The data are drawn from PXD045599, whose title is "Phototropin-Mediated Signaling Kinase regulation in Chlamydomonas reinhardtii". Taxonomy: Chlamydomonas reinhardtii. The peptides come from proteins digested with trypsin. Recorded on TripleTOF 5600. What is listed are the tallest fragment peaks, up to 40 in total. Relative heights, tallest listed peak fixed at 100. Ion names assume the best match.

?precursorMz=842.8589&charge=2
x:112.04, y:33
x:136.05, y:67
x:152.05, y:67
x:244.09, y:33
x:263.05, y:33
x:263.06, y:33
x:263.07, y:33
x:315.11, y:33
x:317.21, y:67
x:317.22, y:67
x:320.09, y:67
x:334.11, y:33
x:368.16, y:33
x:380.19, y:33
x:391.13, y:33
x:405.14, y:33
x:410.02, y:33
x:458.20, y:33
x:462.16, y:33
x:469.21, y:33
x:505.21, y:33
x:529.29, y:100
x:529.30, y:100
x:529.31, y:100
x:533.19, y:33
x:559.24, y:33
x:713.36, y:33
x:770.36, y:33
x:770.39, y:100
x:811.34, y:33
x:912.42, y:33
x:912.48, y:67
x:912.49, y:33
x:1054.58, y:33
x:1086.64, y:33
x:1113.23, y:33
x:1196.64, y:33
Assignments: 529.30 is y5+ | 317.22 is y3+ | 320.09 is b3+ | 263.07 is b2+ | 391.13 is b4+ | 462.16 is b5+ | 505.21 is a6+ | 533.19 is b6+ | 713.36 is y7-H3PO4+ | 770.36 is y8-H3PO4+
Peptide call: M[+15.9949]DGAAAAAAAGS[+79.9663]DPDLGK, 99%
Theoretical neutral mass: 1683.6811 Da
Error: +13.1 ppm
Backbone bonds with an ion: 7 of 17
Taxon: Chlamydomonas reinhardtii